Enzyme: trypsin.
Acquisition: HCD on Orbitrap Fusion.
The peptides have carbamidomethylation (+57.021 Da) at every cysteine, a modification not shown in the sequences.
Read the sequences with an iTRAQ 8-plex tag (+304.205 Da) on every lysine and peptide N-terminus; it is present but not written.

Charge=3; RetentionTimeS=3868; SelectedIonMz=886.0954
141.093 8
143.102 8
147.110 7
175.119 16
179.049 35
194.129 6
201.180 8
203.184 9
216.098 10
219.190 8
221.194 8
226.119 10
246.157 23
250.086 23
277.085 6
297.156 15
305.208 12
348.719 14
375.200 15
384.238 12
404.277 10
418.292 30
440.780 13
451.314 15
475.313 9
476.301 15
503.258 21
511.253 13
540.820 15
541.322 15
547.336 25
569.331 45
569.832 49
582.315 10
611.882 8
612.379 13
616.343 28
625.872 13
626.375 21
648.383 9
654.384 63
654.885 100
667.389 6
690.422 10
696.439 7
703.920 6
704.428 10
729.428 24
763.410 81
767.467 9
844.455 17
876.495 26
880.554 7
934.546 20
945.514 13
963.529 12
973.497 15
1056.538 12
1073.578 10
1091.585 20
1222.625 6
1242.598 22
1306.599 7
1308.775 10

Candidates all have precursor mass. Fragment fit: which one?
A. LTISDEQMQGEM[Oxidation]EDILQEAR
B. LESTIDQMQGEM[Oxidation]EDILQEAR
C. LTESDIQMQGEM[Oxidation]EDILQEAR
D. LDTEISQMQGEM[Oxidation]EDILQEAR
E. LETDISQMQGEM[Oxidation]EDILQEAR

Chosen: E (LETDISQMQGEM[Oxidation]EDILQEAR). The b and y ion matches total 13 for A, 14 for B, 14 for C, 15 for D and 17 for E.

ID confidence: 0.98
Labelled peaks:
y1: 175.12
y2: 246.16
y3: 375.20
b1: 418.29
y4: 503.26
b2: 547.34
y5: 616.34
b3: 648.38
y6: 729.43
b4: 763.41
y7: 844.46
b5: 876.50
b6-H2O: 945.51
b6: 963.53
y8: 973.50
y9-CH4SO: 1056.54
b7-H2O: 1073.58
b7: 1091.59
b8: 1222.63
y11-CH4SO: 1242.60
y11: 1306.60